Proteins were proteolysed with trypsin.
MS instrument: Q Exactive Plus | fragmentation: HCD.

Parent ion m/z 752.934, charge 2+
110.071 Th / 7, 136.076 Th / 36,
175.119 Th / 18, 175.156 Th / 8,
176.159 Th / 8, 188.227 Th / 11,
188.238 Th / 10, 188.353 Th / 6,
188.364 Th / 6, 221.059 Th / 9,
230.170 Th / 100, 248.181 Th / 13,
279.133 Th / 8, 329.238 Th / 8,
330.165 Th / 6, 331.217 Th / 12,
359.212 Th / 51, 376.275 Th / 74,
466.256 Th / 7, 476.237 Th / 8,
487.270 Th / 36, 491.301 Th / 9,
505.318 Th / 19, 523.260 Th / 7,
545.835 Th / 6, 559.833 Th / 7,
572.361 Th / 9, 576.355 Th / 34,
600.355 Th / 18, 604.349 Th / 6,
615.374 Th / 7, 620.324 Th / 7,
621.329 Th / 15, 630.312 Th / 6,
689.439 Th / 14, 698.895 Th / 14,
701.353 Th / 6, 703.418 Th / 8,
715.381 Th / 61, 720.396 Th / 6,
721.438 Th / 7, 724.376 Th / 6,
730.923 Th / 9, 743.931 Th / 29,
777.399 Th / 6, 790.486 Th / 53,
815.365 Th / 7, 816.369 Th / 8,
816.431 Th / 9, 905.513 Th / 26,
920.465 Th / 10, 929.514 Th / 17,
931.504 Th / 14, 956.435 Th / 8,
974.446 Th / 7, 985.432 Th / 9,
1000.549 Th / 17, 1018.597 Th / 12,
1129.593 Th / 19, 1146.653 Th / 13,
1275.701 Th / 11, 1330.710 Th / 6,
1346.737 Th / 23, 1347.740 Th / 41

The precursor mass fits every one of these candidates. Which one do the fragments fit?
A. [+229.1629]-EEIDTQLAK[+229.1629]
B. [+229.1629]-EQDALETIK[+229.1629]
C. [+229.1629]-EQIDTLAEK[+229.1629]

[+229.1629]-EQIDTLAEK[+229.1629], choice C. Compare the matched b and y ions: 4 for A, 6 for B and 16 for C.

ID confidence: near certain
Peak labels:
y1 +K[+229.1629] 376.275
y2 +E 505.318
y3 +A 576.355
y4 +L 689.439
y5 +T 790.486
y6 +D 905.513
y7 +I 1018.597
y8 +Q 1146.653
b1 +[+229.1629]-E 359.212
b2 +Q 487.270
b3 +I 600.355
b4 +D 715.381
b5 +T 816.431
b6 +L 929.514
b7 +A 1000.549
b8 +E 1129.593
a1 331.217
a3 572.361
p-H2O++ 743.931
IDT internal 330.165
intact tag 230.170